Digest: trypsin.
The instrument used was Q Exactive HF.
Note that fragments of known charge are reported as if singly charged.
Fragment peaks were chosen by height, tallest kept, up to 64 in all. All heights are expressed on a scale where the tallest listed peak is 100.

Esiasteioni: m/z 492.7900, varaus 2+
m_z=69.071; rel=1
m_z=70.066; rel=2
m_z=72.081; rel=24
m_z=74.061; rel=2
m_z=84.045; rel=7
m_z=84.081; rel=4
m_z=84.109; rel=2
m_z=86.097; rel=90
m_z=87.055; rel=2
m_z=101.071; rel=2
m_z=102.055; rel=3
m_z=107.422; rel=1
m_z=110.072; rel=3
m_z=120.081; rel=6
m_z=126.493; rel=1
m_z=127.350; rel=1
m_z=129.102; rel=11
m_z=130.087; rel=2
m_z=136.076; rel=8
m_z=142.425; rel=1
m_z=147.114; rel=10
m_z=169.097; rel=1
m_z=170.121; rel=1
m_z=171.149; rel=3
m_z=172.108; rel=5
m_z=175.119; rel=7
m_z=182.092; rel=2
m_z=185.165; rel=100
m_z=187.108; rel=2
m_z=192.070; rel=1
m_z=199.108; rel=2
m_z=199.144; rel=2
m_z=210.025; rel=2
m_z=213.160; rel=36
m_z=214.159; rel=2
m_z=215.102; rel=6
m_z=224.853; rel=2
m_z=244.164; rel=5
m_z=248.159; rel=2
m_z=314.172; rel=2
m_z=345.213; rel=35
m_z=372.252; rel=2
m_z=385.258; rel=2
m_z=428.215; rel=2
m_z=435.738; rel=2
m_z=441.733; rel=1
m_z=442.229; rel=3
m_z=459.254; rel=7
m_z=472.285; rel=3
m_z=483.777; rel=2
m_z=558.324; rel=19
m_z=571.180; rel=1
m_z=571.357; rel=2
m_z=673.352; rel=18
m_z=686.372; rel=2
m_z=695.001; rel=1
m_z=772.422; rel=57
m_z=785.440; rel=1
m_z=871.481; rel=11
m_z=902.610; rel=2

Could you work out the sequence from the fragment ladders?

The precursor has m/z 492.7900 and charge 2+, which gives a neutral mass of 983.565 Da.

y ions in order from the C-terminus, measured from water plus a proton (19.018):
y1 147.114: +128.096 = K
y2 248.159: +101.045 = T
y3 345.213: +97.054 = P
y4 459.254: +114.041 = N
y5 558.324: +99.070 = V
y6 673.352: +115.028 = D
y7 772.422: +99.070 = V
y8 871.481: +99.059 = V
The whole peptide (MH+) lies 113.09 above the last y ion, matching L/I

The matching peptide is IVVDVNPTK; 983.565 Da is its calculated mass. The masses do not tell L from I, so that choice is not read from the ladders.

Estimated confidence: 99%
Matched peaks:
185.165  a2
86.097  imm(L/I)
772.422  y7
213.160  b2
345.213  y3
72.081  imm(V)
558.324  y5
673.352  y6
129.102  y1-18
871.481  y8
147.114  y1
459.254  y4
215.102  int. VD
84.081  imm(K-17)
171.149  int. VV-28
442.229  y4-17
70.066  imm(P)
199.144  int. VV
130.087  y1-17
428.215  int. VDVN
248.159  y2
199.108  int. PT
314.172  int. VVD
187.108  int. VD-28
74.061  imm(T)
87.055  imm(N)